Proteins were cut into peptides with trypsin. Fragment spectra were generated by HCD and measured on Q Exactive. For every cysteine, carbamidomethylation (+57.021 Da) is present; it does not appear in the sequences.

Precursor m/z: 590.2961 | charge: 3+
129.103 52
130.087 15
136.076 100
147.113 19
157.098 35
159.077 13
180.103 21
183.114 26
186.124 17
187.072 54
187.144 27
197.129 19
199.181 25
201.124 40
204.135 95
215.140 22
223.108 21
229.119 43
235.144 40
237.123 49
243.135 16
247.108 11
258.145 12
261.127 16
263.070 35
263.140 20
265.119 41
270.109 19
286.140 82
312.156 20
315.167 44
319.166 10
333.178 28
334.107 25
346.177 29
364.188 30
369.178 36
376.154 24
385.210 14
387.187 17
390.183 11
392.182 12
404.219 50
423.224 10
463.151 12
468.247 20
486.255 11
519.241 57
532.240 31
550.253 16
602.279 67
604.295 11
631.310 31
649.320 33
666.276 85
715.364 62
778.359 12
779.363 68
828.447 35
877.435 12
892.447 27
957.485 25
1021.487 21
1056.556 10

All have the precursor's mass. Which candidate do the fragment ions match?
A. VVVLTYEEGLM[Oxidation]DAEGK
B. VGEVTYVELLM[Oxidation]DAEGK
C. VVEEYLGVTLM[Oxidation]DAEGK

B. The counts of b and y ions that match are 8 for A, 16 for B and 8 for C.

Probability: 99%
Ion assignments: 147.11 = y1, 204.14 = y2, 333.18 = y3, 404.22 = y4, 519.24 = y5, 666.28 = y6, 779.36 = y7, 390.18 = y7²⁺, 892.45 = y8, 1021.49 = y9, 157.10 = b2, 286.14 = b3, 385.21 = b4, 486.26 = b5, 649.32 = b6, 877.44 = b8, 130.09 = y1-NH3, 186.12 = y2-H2O, 315.17 = y3-H2O, 387.19 = y4-NH3, 602.28 = y6-CH4SO, 715.36 = y7-CH4SO, 828.45 = y8-CH4SO, 957.49 = y9-CH4SO, 1056.56 = y10-CH4SO, 468.25 = b5-H2O, 631.31 = b6-H2O, 129.10 = a2, 258.15 = a3, 159.08 = int(GE-CO), 183.11 = int(VT-H2O), 187.07 = int(GE), 201.12 = int(VT), 215.14 = int(EL-CO), 229.12 = int(EV), 235.14 = int(YV-CO), 237.12 = int(TY-CO), 243.14 = int(EL), 247.11 = int(TY-H2O), 261.13 = int(LM[Oxidation]), 263.07 = int(M[Oxidation]D), 263.14 = int(YV), 265.12 = int(TY), 334.11 = int(M[Oxidation]DA), 346.18 = int(VTY-H2O), 364.19 = int(VTY), 376.15 = int(LM[Oxidation]D), 392.18 = int(YVE), 463.15 = int(M[Oxidation]DAE), 136.08 = immonium Y